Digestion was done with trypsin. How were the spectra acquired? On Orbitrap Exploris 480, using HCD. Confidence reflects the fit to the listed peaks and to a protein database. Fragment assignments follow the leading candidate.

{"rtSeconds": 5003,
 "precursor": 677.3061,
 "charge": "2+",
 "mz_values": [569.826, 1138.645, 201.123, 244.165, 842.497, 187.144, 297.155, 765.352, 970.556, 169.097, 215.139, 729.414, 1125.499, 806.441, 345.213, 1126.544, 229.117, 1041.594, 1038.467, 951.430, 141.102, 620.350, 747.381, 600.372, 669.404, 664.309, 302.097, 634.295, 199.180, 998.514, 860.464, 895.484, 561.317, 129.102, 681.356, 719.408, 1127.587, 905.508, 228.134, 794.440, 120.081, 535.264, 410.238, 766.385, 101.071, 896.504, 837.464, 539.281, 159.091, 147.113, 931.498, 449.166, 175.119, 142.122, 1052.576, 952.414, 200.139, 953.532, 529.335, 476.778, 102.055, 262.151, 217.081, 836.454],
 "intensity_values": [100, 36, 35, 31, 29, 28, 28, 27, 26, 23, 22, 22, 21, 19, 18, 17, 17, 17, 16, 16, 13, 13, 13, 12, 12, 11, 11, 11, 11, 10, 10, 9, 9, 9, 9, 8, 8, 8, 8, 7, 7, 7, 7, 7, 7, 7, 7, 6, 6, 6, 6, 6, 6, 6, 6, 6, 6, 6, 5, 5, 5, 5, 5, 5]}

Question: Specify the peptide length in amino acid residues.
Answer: It has 11 residues.

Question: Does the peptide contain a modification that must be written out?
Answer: Yep: carbamidomethylation on C8.

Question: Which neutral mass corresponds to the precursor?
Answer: With 1.00728 as the proton mass, (m/z − 1.00728) × 2 = 1352.598 Da.

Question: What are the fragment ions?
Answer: 102.055 = imm(E) | 159.091 = imm(W) | 175.119 = y1 | 201.123 = a2 | 229.117 = b2 | 262.151 = y2 | 535.264 = y4 | 664.309 = y5 | 765.352 = y6 | 951.430 = y7 | 1038.467 = y8 | 1125.499 = y9

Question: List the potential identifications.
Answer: DLSSWTEC[Carbamidomethyl]LSR
Estimated confidence: 99%
Other contenders: n/a
Another precursor seems to contribute: ITPAQLEAAITPK/2 at m/z 676.89, with 147.113 = y1 | 215.139 = b2 | 244.165 = y2 | 345.213 = y3 | 529.335 = y5 | 600.372 = y6 | 729.414 = y7 | 842.497 = y8 | 895.484 = b9 | 970.556 = y9 | 1041.594 = y10 | 1138.645 = y11